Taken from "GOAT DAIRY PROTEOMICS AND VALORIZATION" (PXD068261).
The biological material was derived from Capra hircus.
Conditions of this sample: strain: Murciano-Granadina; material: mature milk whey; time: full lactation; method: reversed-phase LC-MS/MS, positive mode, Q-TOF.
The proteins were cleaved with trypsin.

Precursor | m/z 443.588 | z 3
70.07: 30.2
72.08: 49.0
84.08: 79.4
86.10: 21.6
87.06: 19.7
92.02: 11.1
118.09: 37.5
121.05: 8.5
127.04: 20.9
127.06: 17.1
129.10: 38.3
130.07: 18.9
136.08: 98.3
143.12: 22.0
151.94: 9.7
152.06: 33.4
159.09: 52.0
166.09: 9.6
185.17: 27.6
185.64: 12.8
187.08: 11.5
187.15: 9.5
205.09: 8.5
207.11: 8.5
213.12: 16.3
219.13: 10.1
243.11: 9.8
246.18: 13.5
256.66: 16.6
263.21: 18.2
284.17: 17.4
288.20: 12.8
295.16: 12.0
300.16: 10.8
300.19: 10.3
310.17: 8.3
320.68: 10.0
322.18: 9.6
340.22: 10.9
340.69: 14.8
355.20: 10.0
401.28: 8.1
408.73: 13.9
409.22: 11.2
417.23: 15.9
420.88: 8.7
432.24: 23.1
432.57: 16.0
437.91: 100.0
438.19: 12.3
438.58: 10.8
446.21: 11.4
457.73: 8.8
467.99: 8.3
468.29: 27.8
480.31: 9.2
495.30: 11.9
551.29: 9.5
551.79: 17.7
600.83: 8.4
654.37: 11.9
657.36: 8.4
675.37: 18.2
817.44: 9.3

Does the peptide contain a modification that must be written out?
No modifications to list.

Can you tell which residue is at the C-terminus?
Lysine (K)

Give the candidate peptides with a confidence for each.
KVGINYWLAHK
Confidence: very strong, 98%

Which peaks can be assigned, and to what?
y2: 284.17
y4: 468.29
y5: 654.37
y6: 817.44
y6 2+: 409.22
y9 2+: 551.29
y10 2+: 600.83
b5 2+: 256.66
b6: 675.37
y1-H2O: 129.10
y7-NH3 2+: 457.73
b5-NH3: 495.30
b6-H2O: 657.36
precursor-NH3 3+: 437.91
imm(V): 72.08
imm(K-NH3): 84.08
imm(L/I): 86.10
imm(N): 87.06
imm(Y): 136.08
imm(W): 159.09

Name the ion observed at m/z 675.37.
Peak m/z 675.37 -> b6: the first 6 residues (KVGINY), charge 1+.

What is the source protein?
Alpha-lactalbumin (LALBA, P00712), residues 117 to 127 (not unique: other genes encoding it, 2).

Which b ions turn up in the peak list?
b5 and b6.